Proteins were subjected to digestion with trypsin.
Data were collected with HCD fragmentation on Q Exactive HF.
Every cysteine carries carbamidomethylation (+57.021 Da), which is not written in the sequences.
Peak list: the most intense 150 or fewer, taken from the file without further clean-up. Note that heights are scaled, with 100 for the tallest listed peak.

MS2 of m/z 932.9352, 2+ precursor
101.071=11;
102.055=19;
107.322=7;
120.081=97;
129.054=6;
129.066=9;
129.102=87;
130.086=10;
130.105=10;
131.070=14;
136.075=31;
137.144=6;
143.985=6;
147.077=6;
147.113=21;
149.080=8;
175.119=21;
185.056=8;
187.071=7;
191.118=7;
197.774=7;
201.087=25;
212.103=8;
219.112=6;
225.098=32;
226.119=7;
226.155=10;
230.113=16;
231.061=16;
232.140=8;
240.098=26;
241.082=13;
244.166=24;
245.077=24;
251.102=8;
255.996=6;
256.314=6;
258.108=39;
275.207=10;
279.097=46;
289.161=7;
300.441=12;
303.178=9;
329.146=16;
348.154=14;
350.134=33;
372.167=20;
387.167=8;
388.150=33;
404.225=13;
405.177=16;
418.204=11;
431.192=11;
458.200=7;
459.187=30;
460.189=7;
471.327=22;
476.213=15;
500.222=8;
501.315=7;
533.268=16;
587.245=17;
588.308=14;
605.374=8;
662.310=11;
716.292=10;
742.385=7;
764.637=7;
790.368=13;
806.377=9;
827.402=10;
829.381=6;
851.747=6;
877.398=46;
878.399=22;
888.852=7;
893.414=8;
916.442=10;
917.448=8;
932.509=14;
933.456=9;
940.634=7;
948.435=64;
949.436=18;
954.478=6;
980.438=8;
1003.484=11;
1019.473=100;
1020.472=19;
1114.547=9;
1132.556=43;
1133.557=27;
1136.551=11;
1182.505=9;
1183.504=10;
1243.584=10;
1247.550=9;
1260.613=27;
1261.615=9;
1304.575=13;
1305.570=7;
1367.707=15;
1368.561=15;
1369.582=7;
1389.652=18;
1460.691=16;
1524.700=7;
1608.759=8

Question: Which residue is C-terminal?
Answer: Arginine, R.

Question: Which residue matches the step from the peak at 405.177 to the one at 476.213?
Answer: Gap 71.036: alanine (A), residue mass 71.037.

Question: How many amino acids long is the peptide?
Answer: Residue count: 16.

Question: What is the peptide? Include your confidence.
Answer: QEFAEQLAASQEETQR [99%]

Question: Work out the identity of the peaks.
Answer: a(1) 101.071 | Imm-E 102.055 | Imm-F 120.081 | y(1) 175.119 | internal-FA-CO 191.118 | internal-AE 201.087 | internal-FA 219.112 | a(2) 230.113 | b(2)-H2O 240.098 | b(2)-NH3 241.082 | b(2) 258.108 | y(2) 303.178 | internal-AEQ 329.146 | internal-EFA 348.154 | b(3)-H2O 387.167 | b(3)-NH3 388.150 | y(3) 404.225 | b(3) 405.177 | b(4)-H2O 458.200 | b(4)-NH3 459.187 | b(4)-NH3 M+1 460.189 | b(4) 476.213 | y(4) 533.268 | b(5)-H2O 587.245 | y(5) 662.310 | b(6)-NH3 716.292 | y(6) 790.368 | y(7) 877.398 | y(7) M+1 878.399 | y(8) 948.435 | y(8) M+1 949.436 | y(9) 1019.473 | y(9) M+1 1020.472 | y(10)-H2O 1114.547 | y(10) 1132.556 | y(10) M+1 1133.557 | y(11)-NH3 1243.584 | y(11) 1260.613 | y(11) M+1 1261.615 | y(12) 1389.652 | y(13) 1460.691
Likely also present: YDAFGEDSSSAM(+15.99)GIENR/2 at m/z 932.88, with b(2) 279.097 | y(2) 289.161 | b(3) 350.134 | y(3) 418.204 | y(5) 588.308 | y(7) 806.377 | y(8) 893.414 | y(9) 980.438 | y(11) 1182.505 | y(13) 1368.561